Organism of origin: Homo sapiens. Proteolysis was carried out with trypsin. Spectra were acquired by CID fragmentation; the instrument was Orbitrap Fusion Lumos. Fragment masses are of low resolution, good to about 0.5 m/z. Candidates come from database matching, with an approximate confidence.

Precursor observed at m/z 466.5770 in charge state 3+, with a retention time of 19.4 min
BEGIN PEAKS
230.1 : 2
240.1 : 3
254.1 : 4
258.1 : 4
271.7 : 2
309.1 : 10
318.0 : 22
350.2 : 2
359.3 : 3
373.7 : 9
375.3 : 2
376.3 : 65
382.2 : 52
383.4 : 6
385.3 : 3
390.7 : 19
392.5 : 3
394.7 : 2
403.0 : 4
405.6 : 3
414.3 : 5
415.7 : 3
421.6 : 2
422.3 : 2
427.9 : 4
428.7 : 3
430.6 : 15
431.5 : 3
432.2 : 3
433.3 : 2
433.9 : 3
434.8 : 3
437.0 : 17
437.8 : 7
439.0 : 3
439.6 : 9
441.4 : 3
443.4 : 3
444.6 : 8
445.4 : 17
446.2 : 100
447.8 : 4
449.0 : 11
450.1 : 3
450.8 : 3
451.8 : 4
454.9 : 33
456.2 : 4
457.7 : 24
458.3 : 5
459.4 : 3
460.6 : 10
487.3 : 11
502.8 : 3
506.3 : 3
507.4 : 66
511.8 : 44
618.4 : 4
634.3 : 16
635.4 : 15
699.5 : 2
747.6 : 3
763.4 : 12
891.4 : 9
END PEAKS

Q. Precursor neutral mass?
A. Neutral mass: 1396.709 Da; formula: (m/z − 1.00728) × 3.

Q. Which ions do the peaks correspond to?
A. 446.2 b5^2+; 507.4 y2; 376.3 y1; 382.2 b4^2+; 511.8 b6^2+; 634.3 b3; 635.4 y3; 763.4 b4; 487.3 b2; 460.6 prec-H2O^3+; 891.4 b5; 618.4 y3-NH3

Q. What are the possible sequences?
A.
  (+229.16)-EQM(+15.99)EQMK(+229.16) (confident)

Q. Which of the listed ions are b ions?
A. b2, b3, b4, b5 and b6.